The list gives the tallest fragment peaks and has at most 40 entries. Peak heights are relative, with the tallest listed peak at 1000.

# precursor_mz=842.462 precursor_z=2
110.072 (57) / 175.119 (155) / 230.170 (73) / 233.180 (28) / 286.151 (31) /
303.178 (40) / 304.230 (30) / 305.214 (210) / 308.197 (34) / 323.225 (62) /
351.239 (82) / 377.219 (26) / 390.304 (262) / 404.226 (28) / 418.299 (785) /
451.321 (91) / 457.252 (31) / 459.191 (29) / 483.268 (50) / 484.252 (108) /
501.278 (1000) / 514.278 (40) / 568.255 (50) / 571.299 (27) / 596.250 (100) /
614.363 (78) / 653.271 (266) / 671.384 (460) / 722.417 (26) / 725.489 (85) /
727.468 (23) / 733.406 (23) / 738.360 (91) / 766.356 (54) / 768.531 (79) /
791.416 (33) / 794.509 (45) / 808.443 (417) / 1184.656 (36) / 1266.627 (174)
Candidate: [TMTpro]-LPPLC[Trioxidation]HGLPTQR
Match probability: 90%
Molecular formula: C67[13C]7H123N19[15N]2O21S
Theoretical neutral mass: 1682.9099 Da
Backbone bonds with an ion: 9 of 11
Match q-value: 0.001
Protein: Thioredoxin-related transmembrane protein 2 (TMX2, Q9Y320)
Protein positions: 42-53
Precursor neutral mass: 1682.909 Da
Order not shown by the fragments: P2-L4
Labelled peaks:
mz,ion
175.119,y1
303.178,y2
404.226,y3
501.278,y4
614.363,y5
671.384,y6
808.443,y7
1266.627,y11
418.299,b1
725.489,b4
286.151,y2-NH3
483.268,y4-H2O
484.252,y4-NH3
791.416,y7-NH3
390.304,a1
308.197,internal PPL
459.191,internal PPLC[Trioxidation]
596.250,internal PPLC[Trioxidation]H
653.271,internal PPLC[Trioxidation]HG
110.072,H immonium
305.214,intact tag

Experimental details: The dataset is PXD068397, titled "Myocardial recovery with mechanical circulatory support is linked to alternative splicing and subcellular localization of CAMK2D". The sample comes from Homo sapiens. Peptides were generated by digestion with trypsin. The instrument was Q Exactive HF-X. Processing: isotope clusters collapsed and converted to charge 1; other peaks left as measured.